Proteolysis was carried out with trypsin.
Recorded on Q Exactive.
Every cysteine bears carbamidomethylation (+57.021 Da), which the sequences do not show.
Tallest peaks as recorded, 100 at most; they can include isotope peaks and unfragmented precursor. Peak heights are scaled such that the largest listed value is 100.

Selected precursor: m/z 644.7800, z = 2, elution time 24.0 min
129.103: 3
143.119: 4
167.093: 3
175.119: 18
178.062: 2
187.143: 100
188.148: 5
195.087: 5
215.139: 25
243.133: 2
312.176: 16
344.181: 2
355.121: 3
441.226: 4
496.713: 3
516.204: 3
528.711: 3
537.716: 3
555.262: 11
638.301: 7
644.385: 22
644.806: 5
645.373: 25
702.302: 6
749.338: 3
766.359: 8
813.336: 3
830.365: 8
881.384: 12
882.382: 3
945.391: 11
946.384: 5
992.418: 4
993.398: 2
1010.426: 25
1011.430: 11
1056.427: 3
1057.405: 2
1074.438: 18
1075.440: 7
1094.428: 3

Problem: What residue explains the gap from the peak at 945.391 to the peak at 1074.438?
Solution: Here the gap is 129.047, a match for glutamate (E) with its residue mass of 129.043.

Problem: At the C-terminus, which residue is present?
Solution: Arginine, written R.

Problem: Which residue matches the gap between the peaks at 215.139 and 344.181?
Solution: The difference is 129.042, which corresponds to glutamate (E), residue mass 129.043.

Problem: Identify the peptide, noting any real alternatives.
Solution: {"TLEDQM[Oxidation]NEHR": "almost certain, 99%"}

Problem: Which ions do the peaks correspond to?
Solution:
- y(1), 175.119
- a(2), 187.143
- a(2) isotope, 188.148
- b(2), 215.139
- internal LE, 243.133
- y(2), 312.176
- b(3), 344.181
- y(3), 441.226
- y(8)-H2O 2+, 528.711
- y(8) 2+, 537.716
- y(4), 555.262
- y(5)-CH4SO, 638.301
- y(5), 702.302
- y(6)-CH4SO, 766.359
- y(6)-NH3, 813.336
- y(6), 830.365
- y(7)-CH4SO, 881.384
- y(7)-CH4SO isotope, 882.382
- y(7), 945.391
- y(8)-CH4SO, 1010.426
- y(8)-CH4SO isotope, 1011.430
- y(8)-H2O, 1056.427
- y(8)-NH3, 1057.405
- y(8), 1074.438
- y(8) isotope, 1075.440